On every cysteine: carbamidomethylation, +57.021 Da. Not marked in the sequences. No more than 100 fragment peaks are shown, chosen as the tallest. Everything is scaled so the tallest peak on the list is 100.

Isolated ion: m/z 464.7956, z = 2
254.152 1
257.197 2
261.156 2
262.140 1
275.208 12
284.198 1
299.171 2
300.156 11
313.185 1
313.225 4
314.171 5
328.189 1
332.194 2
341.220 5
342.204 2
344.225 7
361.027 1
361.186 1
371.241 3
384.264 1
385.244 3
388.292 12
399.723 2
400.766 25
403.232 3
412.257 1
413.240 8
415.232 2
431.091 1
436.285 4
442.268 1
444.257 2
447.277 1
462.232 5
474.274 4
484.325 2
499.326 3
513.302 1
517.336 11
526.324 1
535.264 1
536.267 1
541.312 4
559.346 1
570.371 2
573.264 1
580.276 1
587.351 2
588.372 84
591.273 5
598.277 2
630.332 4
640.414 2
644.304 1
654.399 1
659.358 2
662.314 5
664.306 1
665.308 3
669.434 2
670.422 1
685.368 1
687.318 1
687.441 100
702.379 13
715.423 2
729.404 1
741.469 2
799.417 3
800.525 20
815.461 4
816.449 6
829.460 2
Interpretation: GAIVAELKK
Estimated confidence: firm
Molecular formula: C42H77N11O12 | Calculated mass: 927.5753 Da | Mass error: +1.4 ppm | Backbone bonds with an ion: 7 of 8 | Source protein: Chaperonin GroEL 2 (groEL2, Q1D2S1) | Organism: Myxococcus xanthus | Measured neutral mass: 927.577 Da | Termini: one end was not made by the enzyme | Order taken from the database: none
Matched peaks:
| m/z | ion |
|---|---|
| 275.21 | y(2) |
| 388.29 | y(3) |
| 517.34 | y(4) |
| 588.37 | y(5) |
| 687.44 | y(6) |
| 344.23 | y(6)^2+ |
| 800.53 | y(7) |
| 400.77 | y(7)^2+ |
| 436.29 | y(8)^2+ |
| 341.22 | b(4) |
| 412.26 | b(5) |
| 257.20 | y(2)-H2O |
| 499.33 | y(4)-H2O |
| 669.43 | y(6)-H2O |
| 313.23 | a(4) |
| 384.26 | a(5) |
| 284.20 | int. AIV |
| 300.16 | int. VAE |
| 314.17 | int. AEL |
| 413.24 | int. IVAE |
| 442.27 | int. AELK |

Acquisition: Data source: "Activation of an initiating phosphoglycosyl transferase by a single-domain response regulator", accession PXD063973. The analysed material came from Myxococcus xanthus DK 1622. Sample conditions: strain: DK1622 background; material: cells. Digest: trypsin. The measurements used Orbitrap Exploris 480 as the mass spectrometer and HCD for fragmentation.